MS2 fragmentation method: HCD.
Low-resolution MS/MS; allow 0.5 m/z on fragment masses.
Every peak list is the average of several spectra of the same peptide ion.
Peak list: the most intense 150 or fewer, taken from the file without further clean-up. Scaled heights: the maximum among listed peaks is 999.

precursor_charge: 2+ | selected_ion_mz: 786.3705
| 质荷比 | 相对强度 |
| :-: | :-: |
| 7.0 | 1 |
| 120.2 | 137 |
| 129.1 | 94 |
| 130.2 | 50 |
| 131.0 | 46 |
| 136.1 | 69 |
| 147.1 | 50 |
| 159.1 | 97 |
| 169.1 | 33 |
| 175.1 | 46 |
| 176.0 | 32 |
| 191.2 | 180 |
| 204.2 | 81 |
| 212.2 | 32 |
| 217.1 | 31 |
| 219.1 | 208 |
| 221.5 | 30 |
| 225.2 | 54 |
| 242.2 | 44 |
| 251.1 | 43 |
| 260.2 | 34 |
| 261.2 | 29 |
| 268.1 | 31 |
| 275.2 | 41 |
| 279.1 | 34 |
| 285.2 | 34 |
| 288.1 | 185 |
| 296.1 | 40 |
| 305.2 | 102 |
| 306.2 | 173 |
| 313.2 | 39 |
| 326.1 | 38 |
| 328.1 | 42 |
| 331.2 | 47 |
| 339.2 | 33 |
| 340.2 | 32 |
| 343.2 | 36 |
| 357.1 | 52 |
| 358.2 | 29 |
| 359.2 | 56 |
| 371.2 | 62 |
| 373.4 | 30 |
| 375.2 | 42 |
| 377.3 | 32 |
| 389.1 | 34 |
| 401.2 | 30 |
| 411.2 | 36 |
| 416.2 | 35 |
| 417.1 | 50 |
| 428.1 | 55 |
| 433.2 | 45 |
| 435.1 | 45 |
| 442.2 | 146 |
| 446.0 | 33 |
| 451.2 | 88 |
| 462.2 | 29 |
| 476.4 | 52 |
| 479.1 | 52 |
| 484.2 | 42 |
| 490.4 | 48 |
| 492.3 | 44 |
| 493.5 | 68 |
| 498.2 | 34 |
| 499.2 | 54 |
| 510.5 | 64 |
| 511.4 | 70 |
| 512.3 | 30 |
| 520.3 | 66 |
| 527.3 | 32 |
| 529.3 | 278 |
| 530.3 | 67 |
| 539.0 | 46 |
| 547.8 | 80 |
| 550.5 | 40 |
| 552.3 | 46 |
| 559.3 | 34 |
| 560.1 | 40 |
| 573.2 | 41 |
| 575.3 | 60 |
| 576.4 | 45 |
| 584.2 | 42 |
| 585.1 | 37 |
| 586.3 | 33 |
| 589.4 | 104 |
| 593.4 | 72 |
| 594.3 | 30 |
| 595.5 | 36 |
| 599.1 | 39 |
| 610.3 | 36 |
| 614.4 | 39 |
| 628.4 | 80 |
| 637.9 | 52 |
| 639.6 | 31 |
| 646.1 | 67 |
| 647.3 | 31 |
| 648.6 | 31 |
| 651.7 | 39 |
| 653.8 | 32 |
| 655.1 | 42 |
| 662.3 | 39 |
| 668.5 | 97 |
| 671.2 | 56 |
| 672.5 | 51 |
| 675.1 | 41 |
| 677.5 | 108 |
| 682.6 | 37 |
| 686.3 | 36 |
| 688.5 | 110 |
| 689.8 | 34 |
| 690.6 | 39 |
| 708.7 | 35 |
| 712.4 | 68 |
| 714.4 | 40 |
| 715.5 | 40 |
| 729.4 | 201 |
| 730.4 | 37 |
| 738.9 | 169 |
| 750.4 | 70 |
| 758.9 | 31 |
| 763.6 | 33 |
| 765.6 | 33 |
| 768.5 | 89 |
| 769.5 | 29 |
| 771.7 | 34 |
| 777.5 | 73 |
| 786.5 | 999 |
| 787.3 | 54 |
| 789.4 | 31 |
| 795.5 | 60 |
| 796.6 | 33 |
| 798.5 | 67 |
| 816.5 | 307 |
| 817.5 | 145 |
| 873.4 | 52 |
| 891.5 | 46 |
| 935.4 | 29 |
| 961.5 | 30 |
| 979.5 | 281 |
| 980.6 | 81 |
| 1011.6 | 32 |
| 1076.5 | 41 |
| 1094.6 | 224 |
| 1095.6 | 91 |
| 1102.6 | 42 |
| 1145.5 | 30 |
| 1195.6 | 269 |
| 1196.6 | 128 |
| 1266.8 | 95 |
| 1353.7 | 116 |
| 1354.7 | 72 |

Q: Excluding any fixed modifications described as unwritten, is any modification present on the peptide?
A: No reportable modification.

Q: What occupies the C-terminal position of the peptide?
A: Lysine (K).

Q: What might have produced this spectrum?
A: FASATDYSTVSHTGK
Probability correct: 0.99

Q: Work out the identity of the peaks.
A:
| m/z | ion |
|---|---|
| 816.5 | y(8) |
| 979.5 | y(9) |
| 529.3 | y(5) |
| 1195.6 | y(11) |
| 1094.6 | y(10) |
| 219.1 | b(2) |
| 729.4 | y(7) |
| 288.1 | b(3)-H2O or y(3)-NH3 |
| 191.2 | a(2) |
| 306.2 | b(3) |
| 442.2 | y(4) |
| 817.5 | y(8) 13C |
| 1196.6 | y(11) 13C |
| 1353.7 | y(13) |
| 677.5 | y(13)++ |
| 305.2 | y(3) |
| 1266.8 | y(12) |
| 129.1 | y(1)-H2O |
| 1095.6 | y(10) 13C |
| 204.2 | y(2) |
| 980.6 | y(9) 13C |
| 628.4 | y(6) |
| 547.8 | y(10)++ |
| 777.5 | precursor-H2O++ |
| 593.4 | b(6) |
| 1354.7 | y(13) 13C |
| 136.1 | imm(Y) |
| 712.4 | y(7)-NH3 |
| 530.3 | y(5) 13C |
| 798.5 | y(8)-H2O |
| 575.3 | b(6)-H2O |
| 359.2 | b(4)-H2O |
| 147.1 | y(1) |
| 1076.5 | y(10)-H2O |
| 730.4 | y(7) 13C |
| 377.3 | b(4) |
| 961.5 | y(9)-H2O |
| 594.3 | b(6) 13C |

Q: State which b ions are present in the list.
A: b2, b3, b4 and b6.

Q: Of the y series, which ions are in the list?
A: y1, y2, y3, y4, y5, y6, y7, y8, y9, y10, y11, y12 and y13.

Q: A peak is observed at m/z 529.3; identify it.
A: For m/z 529.3, the assignment is y(5): the last 5 residues (SHTGK), charge 1+.